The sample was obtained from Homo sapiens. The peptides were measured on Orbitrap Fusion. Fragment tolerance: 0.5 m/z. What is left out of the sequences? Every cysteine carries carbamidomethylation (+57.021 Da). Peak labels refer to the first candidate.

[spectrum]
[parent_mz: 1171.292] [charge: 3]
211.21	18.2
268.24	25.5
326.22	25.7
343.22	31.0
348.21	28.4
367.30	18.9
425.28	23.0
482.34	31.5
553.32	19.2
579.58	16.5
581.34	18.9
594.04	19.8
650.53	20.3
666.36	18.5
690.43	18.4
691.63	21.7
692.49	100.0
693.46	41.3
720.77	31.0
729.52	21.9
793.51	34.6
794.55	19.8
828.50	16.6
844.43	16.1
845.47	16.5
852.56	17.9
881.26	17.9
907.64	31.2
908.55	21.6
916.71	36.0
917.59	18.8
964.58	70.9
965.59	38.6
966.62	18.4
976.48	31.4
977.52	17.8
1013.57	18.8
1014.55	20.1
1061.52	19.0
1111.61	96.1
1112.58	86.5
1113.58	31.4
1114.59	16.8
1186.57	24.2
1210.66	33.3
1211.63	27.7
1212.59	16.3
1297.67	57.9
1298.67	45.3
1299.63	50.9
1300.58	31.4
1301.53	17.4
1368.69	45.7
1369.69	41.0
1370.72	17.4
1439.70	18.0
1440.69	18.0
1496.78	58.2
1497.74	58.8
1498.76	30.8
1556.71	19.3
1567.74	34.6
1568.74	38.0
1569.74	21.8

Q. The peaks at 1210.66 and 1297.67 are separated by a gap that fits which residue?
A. Difference 87.01, in line with serine (S) (residue mass 87.03).

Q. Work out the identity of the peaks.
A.
m/z 268.24: y2 +IK[+8.0142]
m/z 367.30: y3 +V
m/z 482.34: y4 +D
m/z 692.49: y6 +PL
m/z 793.51: y7 +T
m/z 964.58: y9 +GN
m/z 1111.61: y10 +F
m/z 1210.66: y11 +V
m/z 1297.67: y12 +S
m/z 1368.69: y13 +A
m/z 1496.78: y15 +GA
m/z 1567.74: y16 +A
m/z 976.48: b9
m/z 1186.57: b11 +PL
m/z 594.04: b11²⁺
m/z 1299.63: b12 +I
m/z 650.53: b12²⁺
m/z 729.52: b14²⁺ +TG
m/z 1556.71: b15 +V
m/z 852.56: b16²⁺ +F
m/z 881.26: b17²⁺ +G
m/z 916.71: b18²⁺ +A
m/z 844.43: b8-H2O
m/z 1440.69: b14-NH3
m/z 907.64: y8 or b18-H2O²⁺
m/z 693.46: y6+i
m/z 794.55: y7+i
m/z 965.59: y9+i
m/z 977.52: b9+i
m/z 1211.63: y11+i
m/z 1298.67: y12+i
m/z 1300.58: b12+i
m/z 1369.69: y13+i
m/z 1497.74: y15+i
m/z 1568.74: y16+i

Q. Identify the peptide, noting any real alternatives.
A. GDNPNK[+8.0142]PMNPLITGVFGAIAGAASVFGNTPLDVIK[+8.0142] (secure)

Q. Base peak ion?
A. m/z 692.49 is due to y6, that is, the last 6 residues (PLDVIK), charge 1+.

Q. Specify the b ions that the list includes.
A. b9, b11, b12, b14, b15, b16, b17 and b18.

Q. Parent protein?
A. Tricarboxylate transport protein, mitochondrial (SLC25A1, P53007), residues 211 to 245.